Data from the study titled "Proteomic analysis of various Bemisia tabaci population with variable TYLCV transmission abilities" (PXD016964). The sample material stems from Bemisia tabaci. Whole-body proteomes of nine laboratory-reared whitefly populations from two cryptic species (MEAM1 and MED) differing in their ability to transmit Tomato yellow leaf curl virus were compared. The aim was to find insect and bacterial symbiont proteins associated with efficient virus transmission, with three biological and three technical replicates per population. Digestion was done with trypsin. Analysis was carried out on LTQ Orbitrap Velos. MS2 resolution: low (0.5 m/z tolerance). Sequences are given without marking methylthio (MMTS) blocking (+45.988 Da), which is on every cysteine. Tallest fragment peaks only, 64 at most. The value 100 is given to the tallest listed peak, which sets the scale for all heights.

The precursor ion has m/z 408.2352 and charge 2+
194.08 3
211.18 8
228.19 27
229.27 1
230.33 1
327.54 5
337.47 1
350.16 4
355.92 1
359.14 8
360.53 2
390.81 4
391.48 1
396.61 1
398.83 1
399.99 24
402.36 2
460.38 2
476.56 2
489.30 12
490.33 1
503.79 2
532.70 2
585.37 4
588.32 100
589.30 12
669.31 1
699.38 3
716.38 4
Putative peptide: VQVENVK, near certain
Modifications: none
Calculated mass: 814.4549 Da
Precursor mass error: +1.2 ppm
Intensity explained: 80%
Backbone bonds with an ion: 3 of 6
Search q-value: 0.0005
Source protein: Dihydrolipoyl dehydrogenase (BEMITA_LOCUS11262, A0A7S5HGS6)
Protein's organism: Bemisia tabaci
Neutral mass: 814.456 Da
Order not shown by the fragments: E4-K7
Fragment ions: 489.30 -> y4+ | 588.32 -> y5+ | 716.38 -> y6+ | 228.19 -> b2+ | 699.38 -> y6-NH3+ | 211.18 -> b2-NH3+ | 399.99 -> precursor-NH3++ | 490.33 -> y4+ isotope | 589.30 -> y5+ isotope